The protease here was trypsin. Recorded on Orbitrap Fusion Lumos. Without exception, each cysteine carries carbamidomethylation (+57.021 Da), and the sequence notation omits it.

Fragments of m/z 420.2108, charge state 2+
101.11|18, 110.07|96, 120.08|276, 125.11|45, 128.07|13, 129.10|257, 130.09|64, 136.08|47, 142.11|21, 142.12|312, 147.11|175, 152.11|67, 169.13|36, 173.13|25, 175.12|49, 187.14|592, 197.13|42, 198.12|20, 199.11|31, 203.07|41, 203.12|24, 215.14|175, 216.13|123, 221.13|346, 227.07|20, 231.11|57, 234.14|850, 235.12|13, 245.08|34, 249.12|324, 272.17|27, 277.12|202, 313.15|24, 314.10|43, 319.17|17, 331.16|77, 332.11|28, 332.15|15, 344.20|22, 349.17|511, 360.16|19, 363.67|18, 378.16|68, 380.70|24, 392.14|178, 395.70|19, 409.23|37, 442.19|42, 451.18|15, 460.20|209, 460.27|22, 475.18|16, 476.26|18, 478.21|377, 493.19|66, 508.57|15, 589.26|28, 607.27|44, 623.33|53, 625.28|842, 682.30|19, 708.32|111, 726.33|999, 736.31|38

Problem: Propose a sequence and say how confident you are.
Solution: ITFEDSK 0.99

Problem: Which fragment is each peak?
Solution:
101.11: imm(K)
120.08: imm(F)
129.10: y1-H2O+
130.09: y1-NH3+
147.11: y1+
187.14: a2+
197.13: b2-H2O+
203.07: internal DS
215.14: b2+
216.13: y2-H2O+
221.13: internal TF-CO
227.07: internal ED-H2O
231.11: internal TF-H2O
234.14: y2+
245.08: internal ED
249.12: internal TF
277.12: internal FE
314.10: internal EDS-H2O
331.16: y3-H2O+
332.11: internal EDS
344.20: b3-H2O+
349.17: y3+
360.16: internal TFE-H2O
378.16: internal TFE
392.14: internal FED
460.20: y4-H2O+
478.21: y4+
493.19: internal TFED
607.27: y5-H2O+
625.28: y5+
708.32: y6-H2O+
726.33: y6+